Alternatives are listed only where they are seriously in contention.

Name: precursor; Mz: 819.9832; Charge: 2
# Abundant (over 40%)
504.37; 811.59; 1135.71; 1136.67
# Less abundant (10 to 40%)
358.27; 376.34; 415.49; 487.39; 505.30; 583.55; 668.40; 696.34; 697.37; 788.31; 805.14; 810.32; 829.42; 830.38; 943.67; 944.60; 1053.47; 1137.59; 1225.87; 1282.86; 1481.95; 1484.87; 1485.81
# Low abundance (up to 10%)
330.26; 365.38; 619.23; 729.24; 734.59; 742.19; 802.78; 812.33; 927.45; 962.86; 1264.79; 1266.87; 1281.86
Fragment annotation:
330.26: a1
358.27: b1
376.34: y1
415.49: b2 or y5++
487.39: y2-NH3
504.37: y2
505.30: y2 isotope
583.55: b4
619.23: y3
668.40: a5
696.34: b5
829.42: y5
943.67: y6
944.60: y6 isotope
1135.71: b9
1264.79: y10-NH3
1281.86: y10
Peptide: (+229.16)-QGPAINPIDQK(+229.16)
Est. probability: 99%
Competing matches: none close
Monoisotopic mass: 1637.9507 Da | Precursor mass error: +0.7 ppm | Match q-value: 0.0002 | From protein: Poly [ADP-ribose] polymerase (PAPYR_5894, A0ABQ8UHS5) | Protein positions: 312-322 | Organism: Paratrimastix pyriformis | Measured neutral mass: 1637.952 Da

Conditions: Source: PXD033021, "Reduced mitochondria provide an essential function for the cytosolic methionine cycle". Sample origin: Paratrimastix pyriformis. The protease used was trypsin. Run on Orbitrap Fusion, fragmented with CID. The fragment scans are low resolution (about ±0.5 m/z).